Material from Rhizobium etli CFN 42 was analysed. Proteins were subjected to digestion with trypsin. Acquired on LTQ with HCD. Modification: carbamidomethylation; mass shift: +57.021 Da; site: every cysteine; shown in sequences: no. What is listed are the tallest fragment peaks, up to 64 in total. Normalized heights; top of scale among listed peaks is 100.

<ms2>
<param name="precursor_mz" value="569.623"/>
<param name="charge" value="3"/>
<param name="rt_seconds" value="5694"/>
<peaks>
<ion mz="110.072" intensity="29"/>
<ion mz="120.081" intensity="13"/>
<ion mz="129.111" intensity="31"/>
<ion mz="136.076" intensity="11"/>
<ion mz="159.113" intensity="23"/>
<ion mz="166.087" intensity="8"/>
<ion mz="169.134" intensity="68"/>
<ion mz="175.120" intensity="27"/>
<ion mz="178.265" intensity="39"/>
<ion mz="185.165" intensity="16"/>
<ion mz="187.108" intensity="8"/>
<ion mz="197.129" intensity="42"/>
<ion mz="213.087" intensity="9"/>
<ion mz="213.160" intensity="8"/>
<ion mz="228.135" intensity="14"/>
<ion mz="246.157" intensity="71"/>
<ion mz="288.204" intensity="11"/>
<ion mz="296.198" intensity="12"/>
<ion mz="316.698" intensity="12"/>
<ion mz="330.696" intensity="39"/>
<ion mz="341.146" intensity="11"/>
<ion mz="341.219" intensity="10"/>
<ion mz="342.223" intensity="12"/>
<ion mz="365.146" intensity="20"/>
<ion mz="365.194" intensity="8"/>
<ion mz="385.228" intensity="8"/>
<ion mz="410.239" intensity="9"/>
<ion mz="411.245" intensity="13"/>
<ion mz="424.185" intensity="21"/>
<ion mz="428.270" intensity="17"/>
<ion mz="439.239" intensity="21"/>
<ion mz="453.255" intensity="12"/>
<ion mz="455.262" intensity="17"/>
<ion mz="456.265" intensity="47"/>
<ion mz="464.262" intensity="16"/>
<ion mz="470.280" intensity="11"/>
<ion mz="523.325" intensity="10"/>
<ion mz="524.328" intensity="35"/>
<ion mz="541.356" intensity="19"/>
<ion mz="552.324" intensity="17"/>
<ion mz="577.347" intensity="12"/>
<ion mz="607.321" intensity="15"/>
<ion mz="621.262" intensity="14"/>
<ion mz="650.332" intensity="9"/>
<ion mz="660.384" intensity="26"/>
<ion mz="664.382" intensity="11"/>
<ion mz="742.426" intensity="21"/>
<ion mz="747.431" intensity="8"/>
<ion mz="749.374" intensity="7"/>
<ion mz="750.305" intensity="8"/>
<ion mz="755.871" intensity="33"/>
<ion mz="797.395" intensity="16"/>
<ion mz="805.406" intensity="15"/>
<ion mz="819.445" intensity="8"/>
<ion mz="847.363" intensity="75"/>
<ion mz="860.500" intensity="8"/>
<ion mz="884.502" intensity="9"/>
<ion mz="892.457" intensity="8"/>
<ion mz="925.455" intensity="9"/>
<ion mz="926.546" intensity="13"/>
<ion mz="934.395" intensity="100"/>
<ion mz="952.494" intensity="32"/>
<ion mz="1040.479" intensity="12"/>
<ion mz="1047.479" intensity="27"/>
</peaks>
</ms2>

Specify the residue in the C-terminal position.
It is arginine (R).

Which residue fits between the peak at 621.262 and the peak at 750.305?
With a residue mass of 129.043, glutamate (E) matches the gap of 129.043.

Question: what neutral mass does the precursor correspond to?
Take the m/z, subtract 1.00728, multiply what remains by 3, and you get 1705.847 Da.

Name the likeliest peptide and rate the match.
PVVLNHLSPEEMDAR 99%

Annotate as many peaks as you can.
934.395 -> y(8), 847.363 -> y(7), 246.157 -> y(2), 169.134 -> a(2), 197.129 -> b(2), 330.696 -> b(6)++, 755.871 -> y(13)++, 110.072 -> H immonium, 1047.479 -> y(9), 175.120 -> y(1), 660.384 -> b(6), 424.185 -> y(7)++, 464.262 -> internal VLNH, 185.165 -> internal VL-CO, 805.406 -> y(14)++, 228.135 -> internal LN, 621.262 -> y(5), 296.198 -> b(3), 470.280 -> b(9)-H2O++, 523.325 -> b(5), 365.194 -> internal LNH, 750.305 -> y(6), 860.500 -> b(8), 213.160 -> internal VL